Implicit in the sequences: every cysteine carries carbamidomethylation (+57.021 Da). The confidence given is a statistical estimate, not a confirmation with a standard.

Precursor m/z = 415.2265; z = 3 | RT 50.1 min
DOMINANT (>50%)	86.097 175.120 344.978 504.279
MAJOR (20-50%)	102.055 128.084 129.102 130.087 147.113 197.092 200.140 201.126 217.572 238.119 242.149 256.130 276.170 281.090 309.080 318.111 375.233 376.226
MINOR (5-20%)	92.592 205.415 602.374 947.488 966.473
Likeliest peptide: IQNVEGVEVTR
Confidence: 99%
Modified residues: none | Precursor error: +0.7 ppm | Matched intensity: 39% | Cleavages seen: 5 of 10 | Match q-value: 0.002 | Protein: Glyceraldehyde-3-phosphate dehydrogenase (gap, A0A0H2ZNS0) | Protein positions: 21-31 | Protein's organism: Streptococcus pneumoniae
Explained peaks:
ion	m/z
y1	175.120
y2	276.170
y3	375.233
y4	504.279
b2	242.149
imm(L/I)	86.097
imm(E)	102.055

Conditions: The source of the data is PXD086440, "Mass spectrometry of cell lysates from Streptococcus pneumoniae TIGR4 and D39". The study's record names Streptococcus pneumoniae TIGR4 and Streptococcus pneumoniae D39. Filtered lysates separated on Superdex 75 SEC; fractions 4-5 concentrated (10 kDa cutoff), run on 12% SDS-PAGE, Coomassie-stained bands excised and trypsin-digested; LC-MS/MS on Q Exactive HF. Sample conditions: strain: TIGR4; genotype: wild type; material: cell lysate; extract: size-exclusion fractions 4-5, >10 kDa, SDS-PAGE band. The protease used was trypsin. Measurements were performed with Q Exactive HF as the instrument.